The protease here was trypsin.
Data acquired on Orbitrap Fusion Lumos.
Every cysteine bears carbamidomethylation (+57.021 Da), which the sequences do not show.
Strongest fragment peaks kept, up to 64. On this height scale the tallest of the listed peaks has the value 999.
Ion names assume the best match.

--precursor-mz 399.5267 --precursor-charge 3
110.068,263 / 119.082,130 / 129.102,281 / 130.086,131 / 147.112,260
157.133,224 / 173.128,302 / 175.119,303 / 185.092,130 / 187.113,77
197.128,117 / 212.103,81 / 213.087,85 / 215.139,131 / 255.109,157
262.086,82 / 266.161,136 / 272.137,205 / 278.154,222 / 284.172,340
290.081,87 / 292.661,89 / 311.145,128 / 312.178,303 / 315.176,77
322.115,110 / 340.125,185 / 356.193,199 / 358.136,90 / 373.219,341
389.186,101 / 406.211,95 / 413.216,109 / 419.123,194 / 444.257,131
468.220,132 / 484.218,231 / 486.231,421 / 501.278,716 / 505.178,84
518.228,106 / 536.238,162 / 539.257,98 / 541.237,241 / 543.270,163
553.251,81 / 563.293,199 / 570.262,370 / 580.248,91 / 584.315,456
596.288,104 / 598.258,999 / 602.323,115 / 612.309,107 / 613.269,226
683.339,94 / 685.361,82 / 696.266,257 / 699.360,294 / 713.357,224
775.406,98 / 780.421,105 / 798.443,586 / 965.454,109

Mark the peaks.
147.112 (y1), 284.172 (y2), 486.231 (y4), 713.357 (y7), 272.137 (b2), 484.218 (b4), 541.237 (b5), 598.258 (b6), 129.102 (y1-H2O), 130.086 (y1-NH3), 266.161 (y2-H2O), 468.220 (y4-H2O), 255.109 (b2-NH3), 580.248 (b6-H2O), 570.262 (a6), 322.115 (int. SDH-H2O), 340.125 (int. SDH)

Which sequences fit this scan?
DRPDGGISDHK 99%

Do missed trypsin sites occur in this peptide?
None.

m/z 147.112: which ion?
The ion at m/z 147.112 is y1, corresponding to the last residue (K), charge 1+.

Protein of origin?
Malic enzyme NAD-binding domain-containing protein (g.20459, A0A1B6FMQ3, Cuerna arida), residues 35 to 45.

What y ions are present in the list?
y1, y2, y4 and y7.